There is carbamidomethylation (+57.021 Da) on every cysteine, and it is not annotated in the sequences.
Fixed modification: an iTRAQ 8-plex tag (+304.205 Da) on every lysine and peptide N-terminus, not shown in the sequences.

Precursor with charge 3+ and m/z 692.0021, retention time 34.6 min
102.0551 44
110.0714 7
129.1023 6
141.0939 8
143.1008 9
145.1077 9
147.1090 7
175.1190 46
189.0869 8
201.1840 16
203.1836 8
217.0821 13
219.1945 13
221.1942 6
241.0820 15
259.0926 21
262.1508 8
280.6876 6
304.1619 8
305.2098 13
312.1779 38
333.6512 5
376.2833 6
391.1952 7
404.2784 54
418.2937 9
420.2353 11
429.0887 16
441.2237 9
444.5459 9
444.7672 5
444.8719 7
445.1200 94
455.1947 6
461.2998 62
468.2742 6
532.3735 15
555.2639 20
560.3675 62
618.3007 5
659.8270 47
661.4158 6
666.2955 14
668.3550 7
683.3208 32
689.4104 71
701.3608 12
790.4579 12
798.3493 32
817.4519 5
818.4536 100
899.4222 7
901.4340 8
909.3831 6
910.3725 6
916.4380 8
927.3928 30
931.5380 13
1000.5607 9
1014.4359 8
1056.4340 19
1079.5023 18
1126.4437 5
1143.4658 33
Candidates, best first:
#1 VGVEELSEEDQNEHR	99%
Mass error: -3.5 ppm
Backbone bonds with an ion: 14 of 14
Source protein: Sodium/hydrogen exchanger (Slc9a7, A0ABK0LXD6)
Residues: 541-555
Precursor neutral mass: 2072.984 Da
Interpreted peaks:
- imm(E), 102.0551
- imm(H), 110.0714
- y1+, 175.1190
- internal-SE-CO, 189.0869
- internal-SE, 217.0821
- internal-EE-H2O, 241.0820
- internal-EE, 259.0926
- cleaved tag, 305.2098
- y2+, 312.1779
- y5-NH3++, 333.6512
- a1+, 376.2833
- b1+, 404.2784
- y3+, 441.2237
- y7-H2O++, 455.1947
- b2+, 461.2998
- a3+, 532.3735
- y4+, 555.2639
- b3+, 560.3675
- a4+, 661.4158
- y5-NH3+, 666.2955
- y5+, 683.3208
- b4+, 689.4104
- a5+, 790.4579
- y6+, 798.3493
- b5+, 818.4536
- y7-H2O+, 909.3831
- y7-NH3+, 910.3725
- y7+, 927.3928
- b6+, 931.5380
- b7-H2O+, 1000.5607
- y8+, 1056.4340
- y9-NH3+, 1126.4437
- y9+, 1143.4658

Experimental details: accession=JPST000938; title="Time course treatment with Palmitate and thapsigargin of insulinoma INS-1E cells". The sample analysed here came from Rattus rattus. Recorded for this sample: material: INS-1E insulinoma cells; strain: INS-1E. Proteolysis: trypsin. Mass spectrometer LTQ Orbitrap Velos, fragmentation HCD.